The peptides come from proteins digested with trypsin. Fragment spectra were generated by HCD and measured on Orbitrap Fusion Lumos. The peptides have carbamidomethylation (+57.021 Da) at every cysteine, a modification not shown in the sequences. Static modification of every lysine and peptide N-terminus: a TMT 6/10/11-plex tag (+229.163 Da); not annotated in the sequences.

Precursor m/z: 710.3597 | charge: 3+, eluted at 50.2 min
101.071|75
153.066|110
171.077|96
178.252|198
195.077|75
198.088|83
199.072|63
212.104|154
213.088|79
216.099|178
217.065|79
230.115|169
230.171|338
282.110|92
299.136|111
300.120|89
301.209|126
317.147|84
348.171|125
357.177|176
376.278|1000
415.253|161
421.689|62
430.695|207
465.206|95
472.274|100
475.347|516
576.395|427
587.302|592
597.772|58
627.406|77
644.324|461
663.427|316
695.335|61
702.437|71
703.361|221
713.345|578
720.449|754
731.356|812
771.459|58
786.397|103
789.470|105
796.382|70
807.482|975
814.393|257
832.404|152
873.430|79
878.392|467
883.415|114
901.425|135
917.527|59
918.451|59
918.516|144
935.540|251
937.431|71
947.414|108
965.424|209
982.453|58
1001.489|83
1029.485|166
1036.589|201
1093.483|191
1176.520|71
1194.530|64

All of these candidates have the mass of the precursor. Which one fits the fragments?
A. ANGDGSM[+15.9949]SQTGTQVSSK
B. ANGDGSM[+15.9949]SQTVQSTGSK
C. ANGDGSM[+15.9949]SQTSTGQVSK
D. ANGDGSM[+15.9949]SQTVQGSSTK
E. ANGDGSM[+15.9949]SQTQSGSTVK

ANGDGSM[+15.9949]SQTQSGSTVK, option E. The number of matched b and y ions is 13 for A, 13 for B, 13 for C, 13 for D and 18 for E.

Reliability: high
Peak assignments: y1 376.278, y2 475.347, y3 576.395, y4 663.427, y5 720.449, y6 807.482, y7 935.540, y8 1036.589, b1 301.209, b2 415.253, b3 472.274, b4 587.302, b5 644.324, b6 731.356, b7 878.392, b8 965.424, b9 1093.483, b10 1194.530, y5-H2O 702.437, y6-H2O 789.470, y7-H2O 917.527, y7-NH3 918.516, b6-H2O 713.345, b7-CH4SO 814.393, b8-CH4SO 901.425, b8-H2O 947.414, b9-CH4SO 1029.485, b10-H2O 1176.520, a6 703.361, a8 937.431, int(SQ-H2O) 198.088, int(QT-H2O) 212.104, int(SQ) 216.099, int(QT) 230.115, int(SQT-H2O) 299.136, int(SQT) 317.147, immonium Q 101.071, intact tag 230.171